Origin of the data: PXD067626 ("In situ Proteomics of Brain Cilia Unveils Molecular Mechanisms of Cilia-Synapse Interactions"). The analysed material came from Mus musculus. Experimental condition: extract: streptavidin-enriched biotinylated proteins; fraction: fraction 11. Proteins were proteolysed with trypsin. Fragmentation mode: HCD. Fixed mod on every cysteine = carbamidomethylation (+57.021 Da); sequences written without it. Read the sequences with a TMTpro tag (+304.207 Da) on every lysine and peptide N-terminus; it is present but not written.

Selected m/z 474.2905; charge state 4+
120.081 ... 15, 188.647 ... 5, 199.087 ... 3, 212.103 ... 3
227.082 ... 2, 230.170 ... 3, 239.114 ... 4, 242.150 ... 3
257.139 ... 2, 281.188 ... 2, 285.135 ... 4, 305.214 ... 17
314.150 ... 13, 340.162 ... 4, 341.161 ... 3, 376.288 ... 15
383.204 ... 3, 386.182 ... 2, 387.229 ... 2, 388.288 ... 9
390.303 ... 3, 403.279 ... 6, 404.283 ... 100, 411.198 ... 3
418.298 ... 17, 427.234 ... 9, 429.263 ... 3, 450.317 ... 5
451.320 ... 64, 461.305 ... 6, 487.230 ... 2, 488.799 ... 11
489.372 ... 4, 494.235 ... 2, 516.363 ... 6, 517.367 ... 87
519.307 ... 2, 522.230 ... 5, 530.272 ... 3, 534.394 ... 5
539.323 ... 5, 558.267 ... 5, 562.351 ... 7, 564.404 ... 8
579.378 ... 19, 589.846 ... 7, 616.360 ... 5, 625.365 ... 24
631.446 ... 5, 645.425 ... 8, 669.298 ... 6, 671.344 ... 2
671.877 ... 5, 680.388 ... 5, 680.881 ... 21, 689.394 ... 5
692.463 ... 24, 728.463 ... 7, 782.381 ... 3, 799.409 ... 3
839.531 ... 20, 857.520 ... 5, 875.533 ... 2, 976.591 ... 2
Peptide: VIQATTHFLQK - 0.99
PTMs: only the fixed ones
Elemental formula: C75[13C]14H146N18[15N]4O22
Calculated mass: 1893.1333 Da
Error: -0.2 ppm
Share of listed intensity explained: 75%
Cleavages seen: 10 of 10
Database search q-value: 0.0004
Protein match: Protein farnesyltransferase subunit beta (Fntb, Q8K2I1)
Organism: Mus musculus
Stretches of unproven order: none
Peak identities:
120.081 ... 15 [imm F], 188.647 ... 5 [n/a], 199.087 ... 3 [n/a], 212.103 ... 3 [n/a]
227.082 ... 2 [n/a], 230.170 ... 3 [n/a], 239.114 ... 4 [int(TH)], 242.150 ... 3 [int(IQ)]
257.139 ... 2 [int(HF-CO)], 281.188 ... 2 [n/a], 285.135 ... 4 [int(HF)], 305.214 ... 17 [whole tag]
314.150 ... 13 [n/a], 340.162 ... 4 [int(TTH)], 341.161 ... 3 [n/a], 376.288 ... 15 [a1]
383.204 ... 3 [n/a], 386.182 ... 2 [int(THF)], 387.229 ... 2 [n/a], 388.288 ... 9 [n/a]
390.303 ... 3 [n/a], 403.279 ... 6 [n/a], 404.283 ... 100 [b1], 411.198 ... 3 [int(ATTH)]
418.298 ... 17 [n/a], 427.234 ... 9 [n/a], 429.263 ... 3 [n/a], 450.317 ... 5 [n/a]
451.320 ... 64 [y1], 461.305 ... 6 [n/a], 487.230 ... 2 [int(TTHF)], 488.799 ... 11 [y5^2]
489.372 ... 4 [a2], 494.235 ... 2 [n/a], 516.363 ... 6 [n/a], 517.367 ... 87 [b2]
519.307 ... 2 [b7-H2O^2], 522.230 ... 5 [n/a], 530.272 ... 3 [n/a], 534.394 ... 5 [n/a]
539.323 ... 5 [y6^2], 558.267 ... 5 [n/a], 562.351 ... 7 [y2-NH3], 564.404 ... 8 [n/a]
579.378 ... 19 [y2], 589.846 ... 7 [y7^2], 616.360 ... 5 [y8-H2O^2], 625.365 ... 24 [y8^2]
631.446 ... 5 [n/a], 645.425 ... 8 [b3], 669.298 ... 6 [n/a], 671.344 ... 2 [n/a]
671.877 ... 5 [n/a], 680.388 ... 5 [y9-H2O^2], 680.881 ... 21 [y9-NH3^2], 689.394 ... 5 [y9^2]
692.463 ... 24 [y3], 728.463 ... 7 [n/a], 782.381 ... 3 [n/a], 799.409 ... 3 [n/a]
839.531 ... 20 [y4], 857.520 ... 5 [n/a], 875.533 ... 2 [n/a], 976.591 ... 2 [y5]